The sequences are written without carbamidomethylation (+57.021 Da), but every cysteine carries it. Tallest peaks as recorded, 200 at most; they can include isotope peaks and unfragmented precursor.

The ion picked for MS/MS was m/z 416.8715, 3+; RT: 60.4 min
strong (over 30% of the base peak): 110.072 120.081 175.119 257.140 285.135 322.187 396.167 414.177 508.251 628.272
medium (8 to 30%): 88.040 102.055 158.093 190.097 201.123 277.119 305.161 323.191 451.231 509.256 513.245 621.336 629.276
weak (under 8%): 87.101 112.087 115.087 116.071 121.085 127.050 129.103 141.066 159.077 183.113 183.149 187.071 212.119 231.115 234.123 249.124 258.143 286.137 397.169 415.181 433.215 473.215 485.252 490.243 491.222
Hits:
* HFEVDLGEFR	very high
Formula: C57H81N15O17
Calculated mass: 1247.5935 Da
Mass error: -0.7 ppm
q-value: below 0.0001
Ion assignments: 175.12 (y1), 322.19 (y2), 451.23 (y3), 508.25 (y4), 621.34 (y5), 285.14 (b2), 414.18 (b3), 513.25 (b4), 628.27 (b5), 158.09 (y1-NH3), 305.16 (y2-NH3), 433.22 (y3-H2O), 490.24 (y4-H2O), 491.22 (y4-NH3), 396.17 (b3-H2O), 257.14 (a2), 485.25 (a4), 159.08 (int GE-CO), 187.07 (int GE), 249.12 (int FE-CO), 277.12 (int FE), 286.14 (int DLG), 415.18 (int DLGE), 88.04 (imm D), 102.06 (imm E), 110.07 (imm H), 112.09 (imm R-NH3), 120.08 (imm F), 121.09 (imm F iso1), 258.14 (a2 iso1), 323.19 (y2 iso1), 397.17 (b3-H2O iso1), 509.26 (y4 iso1), 629.28 (b5 iso1)

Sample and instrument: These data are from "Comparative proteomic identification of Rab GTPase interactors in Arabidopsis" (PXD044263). The sample was taken from Arabidopsis thaliana. Recorded for this sample: strain: Col-0; material: roots; treatment: naphthyl acetic acid; dose: 5 µM; time: 3 days after treatment (17 days growth); medium: 0.3x Murashige and Skoog, 1% sucrose, liquid; extract: anti-GFP co-immunoprecipitation of crosslinked microsomes. Protease for the digest: trypsin. The instrument in this experiment was Q Exactive.